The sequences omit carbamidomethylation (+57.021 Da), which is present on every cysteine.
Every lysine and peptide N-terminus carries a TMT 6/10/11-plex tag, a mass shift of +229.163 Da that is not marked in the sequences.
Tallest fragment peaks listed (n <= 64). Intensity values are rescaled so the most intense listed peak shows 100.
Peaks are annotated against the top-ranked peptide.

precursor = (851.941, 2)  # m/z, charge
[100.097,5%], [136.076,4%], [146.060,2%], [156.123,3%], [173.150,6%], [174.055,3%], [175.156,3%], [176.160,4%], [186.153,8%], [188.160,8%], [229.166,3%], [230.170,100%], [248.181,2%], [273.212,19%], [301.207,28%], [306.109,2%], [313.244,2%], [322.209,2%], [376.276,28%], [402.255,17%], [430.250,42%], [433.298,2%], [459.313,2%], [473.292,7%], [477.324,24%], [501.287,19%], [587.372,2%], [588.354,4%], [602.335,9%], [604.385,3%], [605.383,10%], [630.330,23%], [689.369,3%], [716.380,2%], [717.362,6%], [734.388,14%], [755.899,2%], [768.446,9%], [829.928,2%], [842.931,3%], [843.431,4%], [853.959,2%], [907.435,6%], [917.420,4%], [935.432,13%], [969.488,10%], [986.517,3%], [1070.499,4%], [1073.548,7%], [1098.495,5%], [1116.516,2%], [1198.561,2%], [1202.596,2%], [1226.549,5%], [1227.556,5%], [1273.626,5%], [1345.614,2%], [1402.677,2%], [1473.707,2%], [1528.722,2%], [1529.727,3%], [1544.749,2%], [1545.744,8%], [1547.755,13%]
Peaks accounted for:
ion	m/z
y1 +K	376.28
y2 +T	477.32
y3 +Q	605.38
y4 +Y	768.45
y5 +W(diox)	986.52
y6 +S	1073.55
y7 +E	1202.60
y8 +A	1273.63
y9 +E	1402.68
b1 +A	301.21
b2 +E	430.25
b3 +A	501.29
b4 +E	630.33
b5 +S	717.36
b6 +W(diox)	935.43
b7 +Y	1098.50
b8 +Q	1226.55
y2-H2O	459.31
y3-H2O	587.37
y3-NH3	588.35
y5-NH3	969.49
b6-H2O	917.42
a1	273.21
a2	402.26
a3	473.29
a4	602.34
a5	689.37
a6	907.44
a7	1070.50
a8	1198.56
precursor-H2O++	842.93
precursor-NH3++	843.43
int(SW(diox))	306.11
imm(Y)	136.08
intact tag	230.17
b8 isotope	1227.56
ID: AEAESW(diox)YQTK
Confidence: good, 90%
Other possibilities: none close
Chemical formula: C70[13C]8H117N15[15N]2O25; Monoisotopic mass: 1701.8616 Da; Share of listed intensity explained: 80%; Bonds covered: 9 of 9; Neutral mass: 1701.867 Da

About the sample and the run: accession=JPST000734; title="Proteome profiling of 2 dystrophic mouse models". Organism of origin: Mus musculus. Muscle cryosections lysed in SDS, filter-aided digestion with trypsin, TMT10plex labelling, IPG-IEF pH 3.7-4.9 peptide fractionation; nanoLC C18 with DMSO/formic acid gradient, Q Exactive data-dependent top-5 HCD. Recorded for this sample: strain: C57BL/6 background; material: tibialis anterior muscle; health: mixed: healthy and Duchenne muscular dystrophy models; time: 16 weeks of age; multiplexed genotypes: wild type, mdx, mdx52 (3 mice each); fraction: IEF fraction 48. The sample was digested using trypsin. Recorded with HCD fragmentation (instrument: Q Exactive).